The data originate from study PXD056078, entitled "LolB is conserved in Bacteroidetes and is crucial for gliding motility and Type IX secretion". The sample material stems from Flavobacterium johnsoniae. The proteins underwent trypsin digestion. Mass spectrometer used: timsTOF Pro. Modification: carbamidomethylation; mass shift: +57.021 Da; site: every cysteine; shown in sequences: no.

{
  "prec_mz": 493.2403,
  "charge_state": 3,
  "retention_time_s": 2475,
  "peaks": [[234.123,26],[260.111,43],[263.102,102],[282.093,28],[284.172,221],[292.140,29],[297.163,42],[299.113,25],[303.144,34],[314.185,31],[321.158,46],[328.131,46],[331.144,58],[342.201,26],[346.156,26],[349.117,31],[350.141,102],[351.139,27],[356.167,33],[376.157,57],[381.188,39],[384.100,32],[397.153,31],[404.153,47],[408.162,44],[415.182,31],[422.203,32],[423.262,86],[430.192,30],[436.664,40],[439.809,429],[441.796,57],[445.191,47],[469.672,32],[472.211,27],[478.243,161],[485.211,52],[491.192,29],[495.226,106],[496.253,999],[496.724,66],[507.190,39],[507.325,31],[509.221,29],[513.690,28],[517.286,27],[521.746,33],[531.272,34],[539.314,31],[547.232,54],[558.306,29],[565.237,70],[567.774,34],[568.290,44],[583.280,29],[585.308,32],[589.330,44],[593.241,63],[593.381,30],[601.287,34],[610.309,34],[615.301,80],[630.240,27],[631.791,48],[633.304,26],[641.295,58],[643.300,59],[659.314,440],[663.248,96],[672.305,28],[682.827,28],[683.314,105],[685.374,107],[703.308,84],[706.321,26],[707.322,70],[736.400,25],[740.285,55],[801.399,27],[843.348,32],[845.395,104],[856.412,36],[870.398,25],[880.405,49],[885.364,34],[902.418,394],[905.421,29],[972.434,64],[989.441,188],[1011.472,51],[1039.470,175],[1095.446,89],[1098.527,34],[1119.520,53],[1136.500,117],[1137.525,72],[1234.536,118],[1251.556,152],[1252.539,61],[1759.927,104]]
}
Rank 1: LIDFSGWYPDHK, 99%
Modified residues: none
Elemental formula: C71H96N16O19
Theoretical neutral mass: 1476.7038 Da
Precursor error: -3.2 ppm
Matched intensity: 45%
Backbone bonds with an ion: 9 of 11
Source protein: Glycosyltransferase involved in cell wall bisynthesis (SAMN05444388_105266, A0A1M5P7M4)
Residues: 118-129
Taxon: Flavobacterium johnsoniae
Measured neutral mass: 1476.699 Da
Order taken from the database: P9-D10, H11-K12
What each peak is:
m/z 263.102: internal DF
m/z 284.172: y2+
m/z 321.158: y5-H2O++
m/z 342.201: b3+
m/z 381.188: y3-H2O+
m/z 478.243: y4-H2O+
m/z 495.226: y8++
m/z 496.253: y4+
m/z 641.295: y5-H2O+
m/z 659.314: y5+
m/z 682.827: y11++
m/z 801.399: b7-H2O+
m/z 845.395: y6+
m/z 902.418: y7+
m/z 972.434: y8-NH3+
m/z 989.441: y8+
m/z 1136.500: y9+
m/z 1234.536: y10-NH3+
m/z 1251.556: y10+